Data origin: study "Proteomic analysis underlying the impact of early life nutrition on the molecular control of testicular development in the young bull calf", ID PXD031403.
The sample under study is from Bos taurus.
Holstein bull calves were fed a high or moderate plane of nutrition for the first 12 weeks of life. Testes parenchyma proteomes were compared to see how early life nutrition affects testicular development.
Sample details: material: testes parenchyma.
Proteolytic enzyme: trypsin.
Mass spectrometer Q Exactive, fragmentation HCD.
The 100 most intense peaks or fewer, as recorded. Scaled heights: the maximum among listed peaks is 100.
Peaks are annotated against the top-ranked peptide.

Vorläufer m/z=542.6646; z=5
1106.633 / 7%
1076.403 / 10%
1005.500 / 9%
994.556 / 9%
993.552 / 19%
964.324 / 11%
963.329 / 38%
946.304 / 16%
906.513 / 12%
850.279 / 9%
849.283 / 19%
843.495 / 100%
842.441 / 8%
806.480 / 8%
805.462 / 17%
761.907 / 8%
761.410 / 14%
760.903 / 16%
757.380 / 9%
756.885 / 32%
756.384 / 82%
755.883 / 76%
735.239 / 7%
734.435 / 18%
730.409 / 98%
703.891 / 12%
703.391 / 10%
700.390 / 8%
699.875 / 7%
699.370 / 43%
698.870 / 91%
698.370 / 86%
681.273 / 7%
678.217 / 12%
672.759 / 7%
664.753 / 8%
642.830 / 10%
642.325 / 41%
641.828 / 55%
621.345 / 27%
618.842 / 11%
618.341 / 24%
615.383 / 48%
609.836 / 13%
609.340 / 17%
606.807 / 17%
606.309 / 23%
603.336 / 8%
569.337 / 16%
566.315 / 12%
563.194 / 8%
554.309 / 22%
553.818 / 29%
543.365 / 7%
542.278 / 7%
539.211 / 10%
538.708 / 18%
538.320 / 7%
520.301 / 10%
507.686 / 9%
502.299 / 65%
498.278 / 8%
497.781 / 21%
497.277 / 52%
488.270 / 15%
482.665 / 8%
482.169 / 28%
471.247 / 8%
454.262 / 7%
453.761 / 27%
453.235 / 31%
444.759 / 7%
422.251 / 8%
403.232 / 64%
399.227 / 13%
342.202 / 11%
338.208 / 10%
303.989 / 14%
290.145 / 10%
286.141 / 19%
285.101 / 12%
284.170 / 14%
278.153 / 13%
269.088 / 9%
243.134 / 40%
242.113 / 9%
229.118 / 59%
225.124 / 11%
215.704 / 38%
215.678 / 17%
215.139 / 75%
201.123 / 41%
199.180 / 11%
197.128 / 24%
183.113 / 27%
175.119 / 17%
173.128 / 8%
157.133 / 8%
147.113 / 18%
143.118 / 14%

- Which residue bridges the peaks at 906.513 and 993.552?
  The separation is 87.039, consistent with serine (S) at residue mass 87.032.

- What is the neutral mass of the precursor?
  Using (m/z − 1.00728) × 5, the mass is 2708.287 Da.

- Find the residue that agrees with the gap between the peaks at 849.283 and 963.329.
  The gap equals 114.046 and corresponds to asparagine (N), which has a residue mass of 114.043.

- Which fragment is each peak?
  147.11	y1
284.17	y2
520.30	y4
621.35	y5
734.44	y6
805.46	y7
403.23	y7^2+
906.51	y8
453.76	y8^2+
993.55	y9
497.28	y9^2+
1106.63	y10
553.82	y10^2+
618.34	y11^2+
703.39	y13^2+
760.90	y14^2+
285.10	b2
563.19	b4
678.22	b5
735.24	b6
849.28	b7
963.33	b8
482.17	b8^2+
1076.40	b9
538.71	b9^2+
681.27	b12^2+
603.34	y5-18
444.76	y8-18^2+
488.27	y9-18^2+
609.34	y11-18^2+
946.30	b8-17
672.76	b12-17^2+
286.14	int. LDG
342.20	int. LLD
454.26	y8^2+ isotope
497.78	y9^2+ isotope
498.28	y9^2+ 2nd isotope
539.21	b9^2+ isotope
609.84	y11-18^2+ isotope
618.84	y11^2+ isotope
703.89	y13^2+ isotope
761.41	y14^2+ isotope
761.91	y14^2+ 2nd isotope
850.28	b7 isotope
964.32	b8 isotope
994.56	y9 isotope

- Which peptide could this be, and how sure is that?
  M[+15.9949]HDYDGNNLLDGLELSTAITHVHK
Confidence in the match: 0.99
Likely co-fragmented peptide: EIIDLVLDR, 2+, precursor 543.31. Ions: y1 175.12, b2 243.13, y2 290.15, b4 471.25, y4 502.30, y5 615.38, y6 730.41, y7 843.50